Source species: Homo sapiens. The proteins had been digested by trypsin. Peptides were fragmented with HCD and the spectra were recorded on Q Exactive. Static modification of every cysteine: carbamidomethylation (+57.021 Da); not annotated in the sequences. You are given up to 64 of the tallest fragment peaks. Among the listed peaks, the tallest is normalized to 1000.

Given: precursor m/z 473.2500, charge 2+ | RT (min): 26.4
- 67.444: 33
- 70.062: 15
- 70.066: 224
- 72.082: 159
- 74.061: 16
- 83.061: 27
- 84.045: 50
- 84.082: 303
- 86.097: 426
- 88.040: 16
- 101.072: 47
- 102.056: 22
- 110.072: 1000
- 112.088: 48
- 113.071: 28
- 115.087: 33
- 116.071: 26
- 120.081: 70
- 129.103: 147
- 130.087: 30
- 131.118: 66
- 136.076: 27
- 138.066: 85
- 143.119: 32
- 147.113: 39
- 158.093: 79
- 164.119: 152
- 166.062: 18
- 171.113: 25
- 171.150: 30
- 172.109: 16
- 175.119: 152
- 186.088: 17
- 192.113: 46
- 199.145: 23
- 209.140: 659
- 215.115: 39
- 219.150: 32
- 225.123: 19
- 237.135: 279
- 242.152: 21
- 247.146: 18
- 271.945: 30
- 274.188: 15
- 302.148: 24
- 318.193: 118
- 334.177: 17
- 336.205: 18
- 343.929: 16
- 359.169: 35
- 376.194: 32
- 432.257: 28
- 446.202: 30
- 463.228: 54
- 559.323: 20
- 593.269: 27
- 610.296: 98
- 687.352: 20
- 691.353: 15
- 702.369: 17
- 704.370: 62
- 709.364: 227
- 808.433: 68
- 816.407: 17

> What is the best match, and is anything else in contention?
{"HVVFSGSGR": 0.99}

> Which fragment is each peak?
mz,ion
72.082,Imm-V
110.072,Imm-H
112.088,Imm-R-NH3
120.081,Imm-F
158.093,y1-NH3
171.150,VV-CO internal
175.119,y1
199.145,VV internal
209.140,a2
215.115,y2-NH3
219.150,VF-CO internal
237.135,b2
247.146,VF internal
302.148,y3-NH3
318.193,b3-H2O
334.177,VFS internal
336.205,b3
359.169,y4-NH3
376.194,y4
446.202,y5-NH3
463.228,y5
593.269,y6-NH3
610.296,y6
691.353,y7-H2O
709.364,y7
808.433,y8

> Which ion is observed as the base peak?
m/z 110.072 is labelled Imm-H, which refers to the immonium ion of histidine.

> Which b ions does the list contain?
b2 and b3.

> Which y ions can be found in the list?
y1, y4, y5, y6, y7 and y8.